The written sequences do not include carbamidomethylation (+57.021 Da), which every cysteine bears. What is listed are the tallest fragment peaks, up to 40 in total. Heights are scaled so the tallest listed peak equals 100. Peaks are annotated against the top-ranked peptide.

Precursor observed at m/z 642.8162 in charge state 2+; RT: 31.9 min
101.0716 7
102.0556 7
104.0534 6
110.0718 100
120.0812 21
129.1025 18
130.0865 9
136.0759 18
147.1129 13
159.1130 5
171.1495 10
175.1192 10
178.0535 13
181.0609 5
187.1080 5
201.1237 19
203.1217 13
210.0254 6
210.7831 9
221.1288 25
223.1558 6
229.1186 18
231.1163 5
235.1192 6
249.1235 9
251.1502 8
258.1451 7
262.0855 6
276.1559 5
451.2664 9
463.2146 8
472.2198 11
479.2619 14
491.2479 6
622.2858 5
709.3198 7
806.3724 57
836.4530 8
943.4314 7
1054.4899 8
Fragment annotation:
y1 +K: 147.11
y2 +E: 276.16
y4 +SQ: 491.25
y5 +M: 622.29
y6 +S: 709.32
y7 +P: 806.37
y8 +H: 943.43
y8²⁺: 472.22
b2 +DL: 229.12
b4 +LH: 479.26
y1-H2O: 129.10
y1-NH3: 130.09
y2-H2O: 258.15
y8-H2O²⁺: 463.21
a2: 201.12
a4: 451.27
internal LH-CO: 223.16
internal HP: 235.12
internal LH: 251.15
immonium Q: 101.07
immonium E: 102.06
immonium M: 104.05
immonium H: 110.07
Proposed sequence: DLLHPSMSQEK
Confidence in the match: confident
Could also be: -
Mods: none
Calculated mass: 1283.6180 Da
Matched intensity: 67%
Bond coverage: 8 of 10
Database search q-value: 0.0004
Organism: Macrostomum lignano
Measured neutral mass: 1283.618 Da

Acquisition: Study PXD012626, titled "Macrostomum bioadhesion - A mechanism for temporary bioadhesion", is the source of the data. The sample was prepared from Macrostomum lignano. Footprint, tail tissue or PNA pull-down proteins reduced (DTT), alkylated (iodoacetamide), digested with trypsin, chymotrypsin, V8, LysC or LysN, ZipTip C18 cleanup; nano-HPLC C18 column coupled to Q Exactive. Sample conditions: strain: DV1; material: tail tissue; extract: deglycosylated. The sample was digested using trypsin. MS2 spectra: HCD, acquired on Q Exactive.